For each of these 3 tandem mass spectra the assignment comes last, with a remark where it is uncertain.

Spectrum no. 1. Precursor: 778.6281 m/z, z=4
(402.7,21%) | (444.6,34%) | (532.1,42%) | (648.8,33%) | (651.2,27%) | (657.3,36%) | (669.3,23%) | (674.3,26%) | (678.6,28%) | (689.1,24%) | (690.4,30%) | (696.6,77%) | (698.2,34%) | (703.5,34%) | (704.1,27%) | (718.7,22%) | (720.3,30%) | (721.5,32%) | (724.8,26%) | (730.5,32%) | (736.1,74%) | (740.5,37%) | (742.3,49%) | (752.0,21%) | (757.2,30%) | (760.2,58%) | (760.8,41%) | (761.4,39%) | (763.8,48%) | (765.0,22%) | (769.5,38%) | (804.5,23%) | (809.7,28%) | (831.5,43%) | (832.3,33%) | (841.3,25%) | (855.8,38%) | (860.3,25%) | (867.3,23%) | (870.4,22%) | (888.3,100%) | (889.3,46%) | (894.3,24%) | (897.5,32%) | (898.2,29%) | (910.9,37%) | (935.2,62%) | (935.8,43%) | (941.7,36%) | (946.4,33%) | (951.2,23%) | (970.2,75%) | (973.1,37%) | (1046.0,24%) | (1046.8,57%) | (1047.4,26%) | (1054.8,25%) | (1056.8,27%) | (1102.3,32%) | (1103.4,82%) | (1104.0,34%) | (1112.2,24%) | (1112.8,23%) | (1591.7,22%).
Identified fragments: 720.3 is y7 | 888.3 is y9 +PA | 809.7 is y16²⁺ | 860.3 is y17²⁺ +T | 841.3 is b16²⁺ | 1112.8 is b21²⁺ | 870.4 is y9-H2O | 889.3 is y9 iso1
Possible sequences:
  NFPPSQDASGDLYTTSSQLTLPATQCLAGK 60%
Precursor neutral mass: 3110.483 Da

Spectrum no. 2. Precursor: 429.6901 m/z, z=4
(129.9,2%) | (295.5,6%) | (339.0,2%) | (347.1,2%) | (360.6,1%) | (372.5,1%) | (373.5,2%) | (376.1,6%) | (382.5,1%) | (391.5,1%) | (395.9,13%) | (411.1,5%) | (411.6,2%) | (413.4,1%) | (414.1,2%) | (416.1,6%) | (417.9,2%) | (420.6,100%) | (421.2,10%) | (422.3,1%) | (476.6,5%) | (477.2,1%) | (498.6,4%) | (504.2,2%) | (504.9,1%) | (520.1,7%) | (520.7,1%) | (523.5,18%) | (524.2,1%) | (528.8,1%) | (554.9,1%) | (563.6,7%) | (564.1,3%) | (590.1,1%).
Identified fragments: 476.6 is y8²⁺
Possible sequences:
  TCQAWSSMTPHSHSR 90%
Modified residues: none
Chemical formula: C70H106N24O23S2
Matched intensity: 2%
Protein's organism: Homo sapiens
Precursor neutral mass: 1714.731 Da

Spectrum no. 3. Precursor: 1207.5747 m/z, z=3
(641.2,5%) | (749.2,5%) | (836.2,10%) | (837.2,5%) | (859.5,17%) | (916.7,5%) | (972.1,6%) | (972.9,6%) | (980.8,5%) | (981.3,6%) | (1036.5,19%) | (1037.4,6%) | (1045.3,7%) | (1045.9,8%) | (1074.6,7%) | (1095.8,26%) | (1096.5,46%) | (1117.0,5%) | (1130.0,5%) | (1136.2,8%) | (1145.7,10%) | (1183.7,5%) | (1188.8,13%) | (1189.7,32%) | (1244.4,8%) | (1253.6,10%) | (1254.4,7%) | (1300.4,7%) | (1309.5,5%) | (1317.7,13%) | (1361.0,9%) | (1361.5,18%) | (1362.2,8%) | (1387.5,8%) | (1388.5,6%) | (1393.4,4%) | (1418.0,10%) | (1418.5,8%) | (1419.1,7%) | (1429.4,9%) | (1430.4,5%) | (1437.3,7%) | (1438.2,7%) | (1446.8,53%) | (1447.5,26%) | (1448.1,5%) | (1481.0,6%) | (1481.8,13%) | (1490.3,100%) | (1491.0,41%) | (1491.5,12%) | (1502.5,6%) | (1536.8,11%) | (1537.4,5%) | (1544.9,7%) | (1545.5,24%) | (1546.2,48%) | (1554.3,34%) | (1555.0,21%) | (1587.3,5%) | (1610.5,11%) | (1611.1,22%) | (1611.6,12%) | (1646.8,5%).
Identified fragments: 749.2 is y7 | 1387.5 is y13 | 859.5 is y16²⁺ +SKD | 981.3 is y18²⁺ +QD | 1045.9 is y19²⁺ +E | 1095.8 is y20²⁺ +T | 1145.7 is y21²⁺ +V | 1188.8 is y22²⁺ +S | 1253.6 is y23²⁺ +E | 1317.7 is y24²⁺ +Q | 1361.5 is y25²⁺ +S | 1418.0 is y26²⁺ +N | 1446.8 is y27²⁺ +G | 1490.3 is y28²⁺ +S | 1554.3 is y29²⁺ +Q | 1611.1 is y30²⁺ +L | 641.2 is b6 | 1117.0 is b21²⁺ | 1545.5 is y29-H2O²⁺ | 836.2 is y23³⁺ or y8 | 1388.5 is y13 iso1
Possible sequences:
  VDNALQSGNSQESVTEQDSKDSTYSLSSTLTLSK with an M+1 precursor 90%
Modified residues: none
Chemical formula: C148H243N41O64
Matched intensity: 45%
Precursor neutral mass: 3619.702 Da (M+1 peak)

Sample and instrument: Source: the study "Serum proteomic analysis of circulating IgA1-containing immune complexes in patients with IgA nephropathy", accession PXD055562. The biological material was derived from Homo sapiens. The study asks which serum proteins travel with IgA1 in circulating immune complexes in IgA nephropathy. Serum IgA1 from patients and healthy controls was purified and separated by size exclusion chromatography into three molecular forms: immune complexes, polymeric IgA1 and monomeric IgA1. Each form was proteolytically digested and its proteome profiled by LC-MS. Proteins were digested with trypsin. What were the spectra measured on? LTQ Orbitrap Velos. Fragment masses are of low resolution, good to about 0.5 m/z.